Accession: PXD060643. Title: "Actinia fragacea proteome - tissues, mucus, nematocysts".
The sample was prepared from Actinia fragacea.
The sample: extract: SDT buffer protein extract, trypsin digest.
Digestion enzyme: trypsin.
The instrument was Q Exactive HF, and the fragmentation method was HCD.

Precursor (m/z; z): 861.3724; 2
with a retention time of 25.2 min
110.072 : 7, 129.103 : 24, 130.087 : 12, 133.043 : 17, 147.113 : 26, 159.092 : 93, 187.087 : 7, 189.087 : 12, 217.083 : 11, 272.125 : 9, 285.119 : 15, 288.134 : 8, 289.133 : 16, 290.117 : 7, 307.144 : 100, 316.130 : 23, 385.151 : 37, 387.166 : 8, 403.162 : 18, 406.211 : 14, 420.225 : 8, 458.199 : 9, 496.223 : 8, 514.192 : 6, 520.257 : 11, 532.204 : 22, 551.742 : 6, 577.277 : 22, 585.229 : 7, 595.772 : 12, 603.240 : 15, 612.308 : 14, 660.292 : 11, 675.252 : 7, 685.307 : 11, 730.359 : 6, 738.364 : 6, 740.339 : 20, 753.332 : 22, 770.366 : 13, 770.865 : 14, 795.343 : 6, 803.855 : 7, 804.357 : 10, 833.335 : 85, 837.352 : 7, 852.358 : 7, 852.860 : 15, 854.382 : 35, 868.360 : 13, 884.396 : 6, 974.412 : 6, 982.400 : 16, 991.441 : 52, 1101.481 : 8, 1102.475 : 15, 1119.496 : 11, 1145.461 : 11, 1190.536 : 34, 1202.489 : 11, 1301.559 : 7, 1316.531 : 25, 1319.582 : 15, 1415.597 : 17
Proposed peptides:
  DTWEAQHNYGNVC(+57.02)K 99%
Mods: carbamidomethylation on C13
Calculated mass: 1720.7264 Da
Share of listed intensity explained: 81%
Backbone bonds with an ion: 13 of 13
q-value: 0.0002
From protein: GRIP and coiled-coil domain-containing protein 2-like (LOC116301995, A0A6P8IJG5)
Protein positions: 2115-2128
Measured neutral mass: 1720.730 Da
Order not fixed by the main ion series: none
Peak identities: [(110.072, "imm H"), (129.103, "y1-18"), (130.087, "y1-17"), (133.043, "imm C(cam)"), (147.113, "y1"), (159.092, "imm W"), (189.087, "a2"), (217.083, "b2"), (288.134, "internal-TW"), (289.133, "y2-18"), (290.117, "y2-17"), (307.144, "y2"), (316.130, "internal-WE"), (385.151, "b3-18"), (387.166, "internal-WEA"), (403.162, "b3"), (406.211, "y3"), (496.223, "y8^2+"), (514.192, "b4-18"), (520.257, "y4"), (532.204, "b4"), (551.742, "y9-17^2+"), (577.277, "y5"), (585.229, "b5-18"), (595.772, "y10^2+"), (603.240, "b5"), (660.292, "y11^2+"), (740.339, "y6"), (753.332, "y12^2+"), (795.343, "y13-17^2+"), (803.855, "y13^2+"), (804.357, "y13^2+ isotope"), (837.352, "y7-17"), (852.358, "precursor-18^2+"), (852.860, "precursor-17^2+"), (854.382, "y7"), (868.360, "b7"), (974.412, "y8-17"), (982.400, "b8"), (991.441, "y8"), (1102.475, "y9-17"), (1119.496, "y9"), (1145.461, "b9"), (1190.536, "y10"), (1202.489, "b10"), (1301.559, "y11-18"), (1316.531, "b11"), (1319.582, "y11"), (1415.597, "b12")]